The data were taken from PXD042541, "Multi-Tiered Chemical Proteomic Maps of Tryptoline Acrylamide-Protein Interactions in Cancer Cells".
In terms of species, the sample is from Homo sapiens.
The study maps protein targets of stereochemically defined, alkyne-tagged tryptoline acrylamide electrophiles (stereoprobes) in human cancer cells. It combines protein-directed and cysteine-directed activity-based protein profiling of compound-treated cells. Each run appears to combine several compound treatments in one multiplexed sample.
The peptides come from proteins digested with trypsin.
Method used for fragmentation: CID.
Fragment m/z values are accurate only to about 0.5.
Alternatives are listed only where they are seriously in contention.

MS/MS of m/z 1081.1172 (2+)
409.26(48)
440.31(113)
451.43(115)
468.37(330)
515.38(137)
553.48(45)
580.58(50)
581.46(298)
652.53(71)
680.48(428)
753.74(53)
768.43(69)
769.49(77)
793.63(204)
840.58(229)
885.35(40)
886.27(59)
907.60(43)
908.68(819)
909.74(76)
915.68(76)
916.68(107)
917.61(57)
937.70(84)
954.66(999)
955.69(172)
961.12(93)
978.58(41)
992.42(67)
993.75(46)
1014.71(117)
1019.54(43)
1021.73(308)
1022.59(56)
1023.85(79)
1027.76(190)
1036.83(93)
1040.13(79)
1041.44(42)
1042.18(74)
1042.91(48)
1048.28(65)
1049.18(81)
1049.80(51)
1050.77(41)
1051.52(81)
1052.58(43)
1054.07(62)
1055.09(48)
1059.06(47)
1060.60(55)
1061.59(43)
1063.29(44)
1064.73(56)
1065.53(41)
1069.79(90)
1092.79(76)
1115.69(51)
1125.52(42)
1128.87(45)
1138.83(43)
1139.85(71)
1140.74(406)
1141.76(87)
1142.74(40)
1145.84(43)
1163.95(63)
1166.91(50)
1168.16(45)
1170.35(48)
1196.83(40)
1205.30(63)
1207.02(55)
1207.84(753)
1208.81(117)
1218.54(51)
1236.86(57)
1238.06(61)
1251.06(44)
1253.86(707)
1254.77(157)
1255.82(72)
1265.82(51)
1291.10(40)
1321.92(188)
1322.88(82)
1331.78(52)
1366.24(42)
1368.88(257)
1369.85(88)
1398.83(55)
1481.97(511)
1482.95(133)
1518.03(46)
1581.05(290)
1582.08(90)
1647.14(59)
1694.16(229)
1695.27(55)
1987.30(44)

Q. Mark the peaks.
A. 515.38 (y4), 840.58 (y7 +PVE), 954.66 (y8 +N), 1069.79 (y9 +D), 1140.74 (y10 +A), 1253.86 (y11 +I), 1368.88 (y12 +D), 1481.97 (y13 +L), 1581.05 (y14 +V), 1694.16 (y15 +L), 468.37 (b1 +(tmtpro)-Y), 581.46 (b2 +L), 680.48 (b3 +V), 793.63 (b4 +L), 908.68 (b5 +D), 1021.73 (b6 +I), 1092.79 (b7 +A), 1207.84 (b8 +D), 1321.92 (b9 +N), 1518.03 (b11 +PV), 1647.14 (b12 +E), 1987.30 (b15 +NII), 937.70 (y8-NH3), 1236.86 (y11-NH3), 440.31 (a1), 553.48 (a2), 652.53 (a3), 993.75 (a6), 1064.73 (a7), 909.74 (b5 isotope), 955.69 (y8 isotope), 1022.59 (b6 isotope), 1141.76 (y10 isotope), 1208.81 (b8 isotope), 1254.77 (y11 isotope), 1322.88 (b9 isotope), 1369.85 (y12 isotope), 1482.95 (y13 isotope), 1582.08 (y14 isotope), 1695.27 (y15 isotope)

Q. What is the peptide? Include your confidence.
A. (tmtpro)-YLVLDIADNPVENIIR
Reliability: confident

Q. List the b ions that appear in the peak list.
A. b1, b2, b3, b4, b5, b6, b7, b8, b9, b11, b12 and b15.

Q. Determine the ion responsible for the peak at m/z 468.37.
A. Peak at m/z 468.37, assigned b1: the first residue (Y), charge 1+.

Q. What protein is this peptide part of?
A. Serine/threonine/tyrosine-interacting protein (STYX, Q8WUJ0), residues 82 to 97.